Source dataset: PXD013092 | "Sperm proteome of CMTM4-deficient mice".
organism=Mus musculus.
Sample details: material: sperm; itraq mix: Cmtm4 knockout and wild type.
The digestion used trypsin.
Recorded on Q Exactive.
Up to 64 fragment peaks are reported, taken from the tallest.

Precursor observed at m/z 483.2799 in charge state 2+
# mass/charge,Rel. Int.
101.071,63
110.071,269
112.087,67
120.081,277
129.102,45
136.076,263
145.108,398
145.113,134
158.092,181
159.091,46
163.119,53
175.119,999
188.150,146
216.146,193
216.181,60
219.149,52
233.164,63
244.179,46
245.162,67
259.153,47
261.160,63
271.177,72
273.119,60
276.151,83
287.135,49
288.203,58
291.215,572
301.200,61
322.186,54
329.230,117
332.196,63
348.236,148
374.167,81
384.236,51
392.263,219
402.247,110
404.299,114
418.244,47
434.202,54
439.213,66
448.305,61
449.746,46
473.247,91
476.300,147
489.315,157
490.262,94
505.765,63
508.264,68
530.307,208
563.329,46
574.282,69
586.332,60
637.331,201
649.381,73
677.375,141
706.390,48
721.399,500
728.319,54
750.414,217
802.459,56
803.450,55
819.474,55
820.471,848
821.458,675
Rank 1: [iTRAQ4plex]-AIFVTDR
Probability: 95%
Formula: C41[13C]3H72N11[15N]O12; Bonds covered: 4 of 6; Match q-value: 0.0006; Protein: Unconventional myosin-Id (Myo1d, Q5SYD0); Neutral mass: 964.545 Da
Peak annotations: 112.087 is imm(R-17), 120.081 is imm(F), 145.108 is tag ion, 158.092 is y1-17, 175.119 is y1, 188.150 is a1, 216.146 is b1, 273.119 is y2-17, 329.230 is b2, 374.167 is y3-17, 448.305 is a3, 476.300 is b3, 490.262 is y4, 637.331 is y5, 750.414 is y6